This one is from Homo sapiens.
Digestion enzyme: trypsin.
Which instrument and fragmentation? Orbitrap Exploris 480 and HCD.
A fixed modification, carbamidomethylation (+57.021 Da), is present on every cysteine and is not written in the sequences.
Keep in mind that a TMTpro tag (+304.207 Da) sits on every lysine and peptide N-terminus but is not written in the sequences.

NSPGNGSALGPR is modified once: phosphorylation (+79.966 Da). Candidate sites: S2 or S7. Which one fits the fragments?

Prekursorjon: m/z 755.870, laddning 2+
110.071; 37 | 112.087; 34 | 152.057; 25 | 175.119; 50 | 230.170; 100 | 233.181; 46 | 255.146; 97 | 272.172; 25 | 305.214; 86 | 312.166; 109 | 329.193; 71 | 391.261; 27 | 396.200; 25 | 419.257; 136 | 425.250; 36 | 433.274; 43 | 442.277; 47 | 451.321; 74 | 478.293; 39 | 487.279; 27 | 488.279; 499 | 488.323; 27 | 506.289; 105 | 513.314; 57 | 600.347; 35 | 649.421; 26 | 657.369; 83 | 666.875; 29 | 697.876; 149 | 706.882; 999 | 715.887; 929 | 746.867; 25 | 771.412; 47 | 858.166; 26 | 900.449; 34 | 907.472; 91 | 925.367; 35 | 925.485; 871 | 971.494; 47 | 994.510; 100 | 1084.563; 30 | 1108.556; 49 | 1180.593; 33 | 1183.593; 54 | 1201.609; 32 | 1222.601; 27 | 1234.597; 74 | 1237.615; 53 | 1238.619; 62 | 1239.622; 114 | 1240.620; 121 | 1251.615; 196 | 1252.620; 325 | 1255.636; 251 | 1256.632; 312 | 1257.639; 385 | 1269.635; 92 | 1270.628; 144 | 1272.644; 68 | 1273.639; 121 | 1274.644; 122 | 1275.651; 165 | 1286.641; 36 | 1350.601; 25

Putting the modification on S2 matches y7 at 657.369, y8 at 771.412 and y10 at 925.485; putting it on S7 does not. NS[+79.9663]PGNGSALGPR, with S2 as the site.

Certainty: confident
Peak annotations: 175.119 y1 | 272.172 y2 | 329.193 y3 | 442.277 y4 | 513.314 y5 | 600.347 y6 | 657.369 y7 | 771.412 y8 | 925.485 y10 | 419.257 b1 | 255.146 y2-NH3 | 312.166 y3-NH3 | 425.250 y4-NH3 | 907.472 y10-H2O | 994.510 y11-H3PO4 | 488.279 b2-H3PO4 | 900.449 b7-H3PO4 | 971.494 b8-H3PO4 | 1084.563 b9-H3PO4 | 391.261 a1 | 706.882 precursor-H3PO4++ | 746.867 precursor-H2O++ | 112.087 Imm-R-NH3 | 305.214 cleaved tag